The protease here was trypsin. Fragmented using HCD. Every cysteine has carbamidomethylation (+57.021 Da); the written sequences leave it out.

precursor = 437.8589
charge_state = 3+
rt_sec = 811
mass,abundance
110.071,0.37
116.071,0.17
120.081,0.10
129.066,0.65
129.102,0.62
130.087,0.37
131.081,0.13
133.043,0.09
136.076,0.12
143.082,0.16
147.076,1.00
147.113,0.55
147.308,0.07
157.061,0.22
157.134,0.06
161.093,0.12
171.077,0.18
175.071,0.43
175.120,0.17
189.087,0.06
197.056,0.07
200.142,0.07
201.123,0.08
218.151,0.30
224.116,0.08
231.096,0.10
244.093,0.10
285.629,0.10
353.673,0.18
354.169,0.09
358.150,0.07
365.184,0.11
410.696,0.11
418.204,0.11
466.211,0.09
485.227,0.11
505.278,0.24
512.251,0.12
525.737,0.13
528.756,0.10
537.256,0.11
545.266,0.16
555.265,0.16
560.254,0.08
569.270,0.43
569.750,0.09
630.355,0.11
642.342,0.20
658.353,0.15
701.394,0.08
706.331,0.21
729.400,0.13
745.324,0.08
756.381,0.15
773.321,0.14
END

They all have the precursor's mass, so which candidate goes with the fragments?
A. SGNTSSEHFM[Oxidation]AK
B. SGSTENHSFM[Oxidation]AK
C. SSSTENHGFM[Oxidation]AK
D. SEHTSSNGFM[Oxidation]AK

C, namely SSSTENHGFM[Oxidation]AK.

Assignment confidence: confident
Fragment assignments: a2 at 147.076; y1-H2O at 129.102; y1 at 147.113; b2 at 175.071; y5 at 569.270; y1-NH3 at 130.087; immonium H at 110.071; y2 at 218.151; y5-CH4SO at 505.278; b2-H2O at 157.061; y6 at 706.331; internal ST-H2O at 171.077; y6++ at 353.673; y7-CH4SO at 756.381; y9++ at 525.737; y4 at 512.251; internal ST-CO at 161.093; y3 at 365.184; y7++ at 410.696; internal TE at 231.096; immonium F at 120.081; b3-H2O at 244.093; y8-H2O++ at 466.211; y10-H2O++ at 560.254; y2-NH3 at 201.123; internal ST at 189.087